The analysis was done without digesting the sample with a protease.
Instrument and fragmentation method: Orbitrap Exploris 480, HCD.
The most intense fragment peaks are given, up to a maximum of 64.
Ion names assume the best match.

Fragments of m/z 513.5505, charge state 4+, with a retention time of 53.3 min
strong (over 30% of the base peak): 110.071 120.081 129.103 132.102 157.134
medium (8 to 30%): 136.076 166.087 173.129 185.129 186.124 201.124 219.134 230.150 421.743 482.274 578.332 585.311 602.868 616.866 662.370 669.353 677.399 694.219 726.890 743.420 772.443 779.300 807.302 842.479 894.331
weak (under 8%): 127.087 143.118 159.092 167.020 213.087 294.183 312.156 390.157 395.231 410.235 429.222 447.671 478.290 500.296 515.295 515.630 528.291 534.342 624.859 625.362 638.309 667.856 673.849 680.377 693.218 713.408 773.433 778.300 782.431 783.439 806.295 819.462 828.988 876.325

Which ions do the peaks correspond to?
ion	m/z
y1 +F	166.087
y2 +K	294.183
y3 +T	395.231
y7	819.462
y7(2+)	410.235
b4	429.222
b5 +V	528.291
b6 +G	585.311
b7 +K	713.408
b12(2+)	616.866
b14(3+) +PD	482.274
b15(2+) +V	772.443
b15(3+)	515.295
b16(2+) +I	828.988
a5	500.296
internal PDV	312.156
H immonium	110.071
F immonium	120.081
b15(3+) M+1	515.630

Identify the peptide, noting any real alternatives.
RGQSVGKLGVLHPDVITKF
Reliability: 99%

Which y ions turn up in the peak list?
y1, y2, y3 and y7.

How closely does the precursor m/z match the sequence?
Error in ppm: +2.0 (calculated m/z 513.5495).

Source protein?
Phenylalanine--tRNA ligase beta subunit (FARSB, Q9NSD9, Homo sapiens), residues 554 to 572.

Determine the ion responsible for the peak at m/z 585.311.
m/z: 585.311 | Ion: b6 | Description: the first 6 residues (RGQSVG), charge 1+